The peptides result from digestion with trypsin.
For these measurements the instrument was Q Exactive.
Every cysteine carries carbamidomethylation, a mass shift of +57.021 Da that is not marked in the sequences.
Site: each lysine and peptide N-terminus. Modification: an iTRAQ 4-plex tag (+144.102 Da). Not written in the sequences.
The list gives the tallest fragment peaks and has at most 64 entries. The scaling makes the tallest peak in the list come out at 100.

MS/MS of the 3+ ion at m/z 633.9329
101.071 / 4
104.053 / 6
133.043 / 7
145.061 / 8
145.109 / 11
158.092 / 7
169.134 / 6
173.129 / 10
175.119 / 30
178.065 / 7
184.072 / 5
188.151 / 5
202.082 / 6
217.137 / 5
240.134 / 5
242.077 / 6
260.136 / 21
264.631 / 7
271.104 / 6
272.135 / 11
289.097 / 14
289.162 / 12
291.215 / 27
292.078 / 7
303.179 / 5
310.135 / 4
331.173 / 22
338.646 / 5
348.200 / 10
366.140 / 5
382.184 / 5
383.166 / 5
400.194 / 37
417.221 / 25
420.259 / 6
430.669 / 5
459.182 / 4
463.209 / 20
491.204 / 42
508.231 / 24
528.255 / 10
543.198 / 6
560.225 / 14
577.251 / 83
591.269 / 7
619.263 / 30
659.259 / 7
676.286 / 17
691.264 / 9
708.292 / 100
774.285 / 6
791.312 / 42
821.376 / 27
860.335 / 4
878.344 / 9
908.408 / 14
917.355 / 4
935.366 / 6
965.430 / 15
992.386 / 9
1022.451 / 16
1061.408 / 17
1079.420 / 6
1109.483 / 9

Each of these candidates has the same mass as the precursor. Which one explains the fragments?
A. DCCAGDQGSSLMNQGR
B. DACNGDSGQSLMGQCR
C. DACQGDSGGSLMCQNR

Chosen: C (DACQGDSGGSLMCQNR). Matched b and y ions stand at 2 for A, 5 for B and 20 for C.

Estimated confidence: firm, 99%
Annotation: 101.071: imm Q | 104.053: imm M | 133.043: imm C(cam) | 145.061: internal SG | 145.109: intact tag | 158.092: y(1)-NH3 | 175.119: y(1) | 184.072: internal SGG-H2O | 202.082: internal SGG | 260.136: b(1) | 272.135: y(2)-NH3 | 289.097: internal CQ | 289.162: y(2) | 292.078: internal MC | 303.179: a(2) | 331.173: b(2) | 400.194: y(3)-NH3 | 417.221: y(3) | 463.209: a(3) | 491.204: b(3) | 560.225: y(4)-NH3 | 577.251: y(4) | 591.269: a(4) | 619.263: b(4) | 659.259: b(5)-NH3 | 676.286: b(5) | 691.264: y(5)-NH3 | 708.292: y(5) | 774.285: b(6)-NH3 | 791.312: b(6) | 821.376: y(6) | 860.335: b(7)-H2O | 878.344: b(7) | 908.408: y(7) | 917.355: b(8)-H2O | 935.366: b(8) | 965.430: y(8) | 992.386: b(9) | 1022.451: y(9) | 1061.408: b(10)-H2O | 1079.420: b(10) | 1109.483: y(10)